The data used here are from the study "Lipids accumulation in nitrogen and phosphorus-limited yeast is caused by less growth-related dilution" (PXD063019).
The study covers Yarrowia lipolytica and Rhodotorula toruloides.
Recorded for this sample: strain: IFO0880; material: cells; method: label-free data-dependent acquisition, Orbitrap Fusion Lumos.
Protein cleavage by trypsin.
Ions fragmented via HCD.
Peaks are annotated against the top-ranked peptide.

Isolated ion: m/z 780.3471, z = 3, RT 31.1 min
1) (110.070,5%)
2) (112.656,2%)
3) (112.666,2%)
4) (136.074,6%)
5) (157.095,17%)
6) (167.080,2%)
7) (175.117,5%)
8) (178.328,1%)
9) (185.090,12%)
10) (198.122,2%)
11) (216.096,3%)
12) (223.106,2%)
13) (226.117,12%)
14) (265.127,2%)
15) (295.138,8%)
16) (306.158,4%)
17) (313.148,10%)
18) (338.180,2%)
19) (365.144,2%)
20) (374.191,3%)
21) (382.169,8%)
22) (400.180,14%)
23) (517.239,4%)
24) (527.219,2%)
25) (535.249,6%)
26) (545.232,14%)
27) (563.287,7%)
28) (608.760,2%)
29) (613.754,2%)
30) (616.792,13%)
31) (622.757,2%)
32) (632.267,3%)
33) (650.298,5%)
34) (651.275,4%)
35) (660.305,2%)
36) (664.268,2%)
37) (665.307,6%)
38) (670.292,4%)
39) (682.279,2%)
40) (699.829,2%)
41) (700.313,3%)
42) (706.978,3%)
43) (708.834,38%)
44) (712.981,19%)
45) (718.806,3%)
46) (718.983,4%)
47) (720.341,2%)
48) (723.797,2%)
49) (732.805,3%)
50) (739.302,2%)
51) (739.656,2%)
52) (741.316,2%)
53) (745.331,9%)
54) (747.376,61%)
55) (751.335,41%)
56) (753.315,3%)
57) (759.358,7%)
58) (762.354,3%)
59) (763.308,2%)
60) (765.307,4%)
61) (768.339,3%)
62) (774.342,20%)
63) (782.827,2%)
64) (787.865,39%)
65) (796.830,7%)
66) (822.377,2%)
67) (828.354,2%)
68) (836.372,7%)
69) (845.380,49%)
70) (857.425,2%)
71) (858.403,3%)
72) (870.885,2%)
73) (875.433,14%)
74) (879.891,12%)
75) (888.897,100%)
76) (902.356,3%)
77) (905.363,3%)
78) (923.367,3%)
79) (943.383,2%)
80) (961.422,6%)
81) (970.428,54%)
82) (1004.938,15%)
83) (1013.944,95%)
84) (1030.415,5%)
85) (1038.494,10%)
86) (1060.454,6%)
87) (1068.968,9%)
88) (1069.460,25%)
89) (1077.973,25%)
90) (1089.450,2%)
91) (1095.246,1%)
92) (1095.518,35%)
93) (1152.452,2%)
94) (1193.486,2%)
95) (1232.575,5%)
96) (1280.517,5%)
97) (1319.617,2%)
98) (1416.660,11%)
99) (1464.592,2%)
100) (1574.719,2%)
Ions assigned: [(888.897, "y16++"), (1013.944, "y18++"), (747.376, "y6"), (970.428, "y17++"), (845.380, "y15++"), (751.335, "y20+++"), (787.865, "y14++"), (708.834, "y12++"), (1095.518, "y9"), (1077.973, "y19++"), (1069.460, "y19-NH3++"), (774.342, "prec-H2O+++"), (157.095, "a2"), (1004.938, "y18-H2O++"), (875.433, "y7"), (400.180, "b4"), (545.232, "b5-H2O"), (616.792, "y10++"), (226.117, "internal-PQ"), (185.090, "b2"), (879.891, "y16-H2O++"), (1416.660, "y12"), (313.148, "b3"), (1038.494, "y8"), (1068.968, "y19-H2O++"), (295.138, "b3-H2O"), (382.169, "b4-H2O"), (759.358, "y13++"), (796.830, "b15++"), (563.287, "y4"), (961.422, "y17-H2O++"), (136.074, "imm Y"), (1232.575, "y10"), (175.117, "y1"), (110.070, "imm H"), (651.275, "b13++"), (670.292, "internal-PSHGYQ"), (718.983, "y19+++"), (765.307, "b7"), (905.363, "b9-H2O"), (732.805, "b14++"), (632.267, "b6-H2O"), (700.313, "y12-NH3++"), (923.367, "b9"), (216.096, "internal-QS"), (858.403, "y7-NH3"), (374.191, "y6++"), (338.180, "y2"), (1319.617, "y11"), (613.754, "b12-H2O++"), (622.757, "b12++"), (699.829, "y12-H2O++"), (1464.592, "b14"), (198.122, "internal-PQ-CO"), (660.305, "y11++"), (723.797, "b14-H2O++"), (167.080, "b2-H2O"), (1089.450, "b11-H2O"), (1574.719, "y14"), (857.425, "y7-H2O")]
Shortlist:
1) SPQSYSN[Deamidated]GTPSHGYQPSPQYR: confident
Mods: deamidation on N7
Elemental formula: C101H143N29O36
Precursor error: -2.4 ppm
Share of listed intensity explained: 86%
Precursor neutral mass: 2338.019 Da